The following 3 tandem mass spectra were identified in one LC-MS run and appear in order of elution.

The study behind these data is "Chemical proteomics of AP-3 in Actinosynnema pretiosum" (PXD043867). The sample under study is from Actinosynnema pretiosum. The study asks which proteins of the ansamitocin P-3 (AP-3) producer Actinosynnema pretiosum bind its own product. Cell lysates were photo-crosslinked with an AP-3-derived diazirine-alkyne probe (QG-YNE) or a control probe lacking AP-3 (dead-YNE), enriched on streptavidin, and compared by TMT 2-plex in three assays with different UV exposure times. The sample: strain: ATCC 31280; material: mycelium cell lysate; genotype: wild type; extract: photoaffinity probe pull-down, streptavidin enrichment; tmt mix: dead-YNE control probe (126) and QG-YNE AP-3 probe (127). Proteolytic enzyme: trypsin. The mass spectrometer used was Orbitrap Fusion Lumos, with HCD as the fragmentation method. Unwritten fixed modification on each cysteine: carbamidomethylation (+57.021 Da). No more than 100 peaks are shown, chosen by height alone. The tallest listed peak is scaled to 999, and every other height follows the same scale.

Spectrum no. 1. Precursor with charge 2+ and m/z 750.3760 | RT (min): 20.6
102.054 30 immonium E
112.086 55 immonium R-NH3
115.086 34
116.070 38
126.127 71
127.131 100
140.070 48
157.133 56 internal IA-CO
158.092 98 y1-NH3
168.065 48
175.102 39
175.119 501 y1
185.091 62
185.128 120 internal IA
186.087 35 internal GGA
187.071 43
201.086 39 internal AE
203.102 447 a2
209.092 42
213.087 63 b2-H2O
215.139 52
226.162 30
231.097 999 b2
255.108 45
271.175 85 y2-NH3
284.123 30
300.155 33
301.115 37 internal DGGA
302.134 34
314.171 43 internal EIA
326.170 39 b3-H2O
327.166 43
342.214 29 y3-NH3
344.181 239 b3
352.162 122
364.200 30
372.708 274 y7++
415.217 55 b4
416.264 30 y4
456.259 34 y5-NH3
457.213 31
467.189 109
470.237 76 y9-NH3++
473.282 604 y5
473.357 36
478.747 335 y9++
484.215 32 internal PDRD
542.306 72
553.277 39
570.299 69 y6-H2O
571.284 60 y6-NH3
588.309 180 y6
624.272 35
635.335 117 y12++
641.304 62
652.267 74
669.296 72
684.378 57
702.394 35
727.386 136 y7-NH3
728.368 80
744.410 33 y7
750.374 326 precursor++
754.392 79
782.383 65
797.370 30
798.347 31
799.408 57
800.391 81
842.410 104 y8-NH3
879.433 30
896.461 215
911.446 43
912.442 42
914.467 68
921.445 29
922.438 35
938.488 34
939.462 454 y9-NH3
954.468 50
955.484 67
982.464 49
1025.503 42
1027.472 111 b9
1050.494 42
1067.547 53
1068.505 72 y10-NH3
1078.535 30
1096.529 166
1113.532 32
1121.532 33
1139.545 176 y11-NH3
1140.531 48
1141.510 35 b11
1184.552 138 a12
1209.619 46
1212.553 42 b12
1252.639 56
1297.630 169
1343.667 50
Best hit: TEIAEPDRDGGALR, almost certain, 99%
Molecular formula: C61H102N20O24
Theoretical neutral mass: 1498.7376 Da
Intensity explained: 65%
Backbone bonds with an ion: 11 of 13
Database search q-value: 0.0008
Protein match: citrate synthase (unknown stereospecificity) (KCV87_17990, A0AA45L254)
Position in protein: 22-35

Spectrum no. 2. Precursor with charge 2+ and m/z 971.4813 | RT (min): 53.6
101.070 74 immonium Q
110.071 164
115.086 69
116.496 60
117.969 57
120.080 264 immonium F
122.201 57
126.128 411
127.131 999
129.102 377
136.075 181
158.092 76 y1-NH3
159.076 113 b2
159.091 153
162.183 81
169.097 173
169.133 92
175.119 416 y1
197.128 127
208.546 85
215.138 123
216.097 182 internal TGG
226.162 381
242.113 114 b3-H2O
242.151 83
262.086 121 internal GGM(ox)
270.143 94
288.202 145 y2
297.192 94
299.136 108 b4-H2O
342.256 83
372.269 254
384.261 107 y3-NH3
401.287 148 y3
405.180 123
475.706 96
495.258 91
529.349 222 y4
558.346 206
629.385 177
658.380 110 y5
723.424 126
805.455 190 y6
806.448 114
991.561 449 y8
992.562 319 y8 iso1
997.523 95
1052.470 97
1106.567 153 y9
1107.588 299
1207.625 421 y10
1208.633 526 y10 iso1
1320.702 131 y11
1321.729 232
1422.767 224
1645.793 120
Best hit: ASTGGM(ox)TLTDSVFEQLLR, almost certain, 99%
Molecular formula: C82H136N22O30S
Theoretical neutral mass: 1940.9513 Da
Intensity explained: 41%
Backbone bonds with an ion: 11 of 17
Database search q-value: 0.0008
Protein match: ATP-dependent Clp protease proteolytic subunit (clpP, A0AA45R7P1)
Position in protein: 2-19

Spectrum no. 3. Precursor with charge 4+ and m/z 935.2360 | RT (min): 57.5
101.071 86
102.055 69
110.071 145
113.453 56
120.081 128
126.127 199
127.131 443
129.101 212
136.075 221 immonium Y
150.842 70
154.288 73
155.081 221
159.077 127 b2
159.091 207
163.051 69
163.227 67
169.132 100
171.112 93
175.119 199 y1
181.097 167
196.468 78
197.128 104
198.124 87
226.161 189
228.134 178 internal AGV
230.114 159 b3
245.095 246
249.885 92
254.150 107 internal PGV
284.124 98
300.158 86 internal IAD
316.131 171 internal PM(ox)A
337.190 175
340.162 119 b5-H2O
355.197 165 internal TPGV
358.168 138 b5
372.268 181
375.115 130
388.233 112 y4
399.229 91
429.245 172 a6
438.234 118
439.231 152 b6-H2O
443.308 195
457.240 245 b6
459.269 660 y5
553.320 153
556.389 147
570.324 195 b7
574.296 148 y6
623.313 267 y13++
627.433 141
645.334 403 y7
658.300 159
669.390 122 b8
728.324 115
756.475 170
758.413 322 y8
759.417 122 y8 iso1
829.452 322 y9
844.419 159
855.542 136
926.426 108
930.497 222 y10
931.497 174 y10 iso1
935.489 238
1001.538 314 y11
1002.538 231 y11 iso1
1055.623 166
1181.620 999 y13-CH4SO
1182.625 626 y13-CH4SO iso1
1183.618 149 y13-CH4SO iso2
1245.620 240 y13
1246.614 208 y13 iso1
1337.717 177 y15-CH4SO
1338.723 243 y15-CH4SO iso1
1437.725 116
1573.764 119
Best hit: TGAAGVIVGYGYTPGVTTSDSVLGIGVPM(ox)ATAIADAAAAR, highly likely, 90%
Molecular formula: C163H265N43O55S
Theoretical neutral mass: 3736.8982 Da
Intensity explained: 58%
Backbone bonds with an ion: 16 of 39
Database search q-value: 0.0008
Protein match: GuaB3 family IMP dehydrogenase-related protein (KCV87_23315, A0AA45L2Q8)
Position in protein: 213-252